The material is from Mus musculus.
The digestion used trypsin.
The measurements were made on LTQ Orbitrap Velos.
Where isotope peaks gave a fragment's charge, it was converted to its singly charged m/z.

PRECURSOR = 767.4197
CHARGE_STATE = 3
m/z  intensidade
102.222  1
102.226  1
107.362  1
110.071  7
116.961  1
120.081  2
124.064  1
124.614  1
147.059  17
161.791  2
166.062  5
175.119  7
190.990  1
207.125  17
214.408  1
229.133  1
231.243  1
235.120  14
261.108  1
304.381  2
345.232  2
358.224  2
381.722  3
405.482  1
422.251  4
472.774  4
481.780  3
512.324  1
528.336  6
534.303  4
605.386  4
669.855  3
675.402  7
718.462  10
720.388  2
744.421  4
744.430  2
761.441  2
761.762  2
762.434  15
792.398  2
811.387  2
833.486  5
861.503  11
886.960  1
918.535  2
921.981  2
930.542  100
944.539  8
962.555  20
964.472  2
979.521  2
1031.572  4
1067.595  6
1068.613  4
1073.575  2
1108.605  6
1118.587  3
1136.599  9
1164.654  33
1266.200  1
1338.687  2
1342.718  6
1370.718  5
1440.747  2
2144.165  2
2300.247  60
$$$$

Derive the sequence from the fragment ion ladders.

The precursor's neutral mass is 2299.237 Da, given m/z 767.4197 and charge 3+.

We read the y series from the C-terminus, starting from water plus a proton (19.018):
y1 175.119: +156.101 = R
y? 605.386: +430.267 = unidentified residues
y? 718.462: +113.076 = L/I
y? 833.486: +115.024 = D
y? 930.542: +97.056 = P
y? 1067.595: +137.053 = H
y? 1164.654: +97.059 = P
y? 1338.687: +174.033 = C(+71.04)
From the end of the y ladder to the whole peptide (MH+): 961.56 = unidentified residues

b series, N-terminal residue first, counted from a proton (1.007):
b1 358.224: +357.217 = Q with the terminal +229.16
b3 528.336: +170.112 = a mass that would fit A + V, or G + L/I
b4 675.402: +147.066 = F
b5 762.434: +87.032 = S
b6 861.503: +99.069 = V
b7 962.555: +101.052 = T
b8 1136.599: +174.044 = C(+71.04)
b10 1370.718: +234.119 = a mass that would fit A + Y, or F + S, or H + P

From these steps alone: [+229.1629]-Q<170.112>FSVTC[+71.0371]PHPDL<430.267>R. I and L are not distinguished.

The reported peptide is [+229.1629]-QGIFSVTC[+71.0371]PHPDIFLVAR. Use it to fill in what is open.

The gap of 170.112 is GI, calculated 170.106.
The gap of 430.267 is FLVA, calculated 430.258.
Peptide mass: 2299.235 Da (calculated).

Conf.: high, 99%
Peak identities: 930.542 (y8+), 2300.247 (p+), 1164.654 (y10+), 962.555 (b7+), 207.125 (int(PH-CO)), 762.434 (b5+), 235.120 (int(PH)), 861.503 (b6+), 718.462 (y6+), 1136.599 (b8+), 944.539 (b7-H2O+), 175.119 (y1+), 110.071 (Imm-H), 675.402 (b4+), 528.336 (b3+), 1108.605 (a8+), 1067.595 (y9+), 1342.718 (a10+), 1370.718 (b10+), 833.486 (y7+), 744.421 (b5-H2O+), 605.386 (y5+), 534.303 (y9++), 1118.587 (b8-H2O+), 669.855 (y11++), 921.981 (b14++), 358.224 (b1+), 120.081 (Imm-F), 720.388 (y12++), 1338.687 (y11+), 229.133 (y2-NH3+), 886.960 (y15++)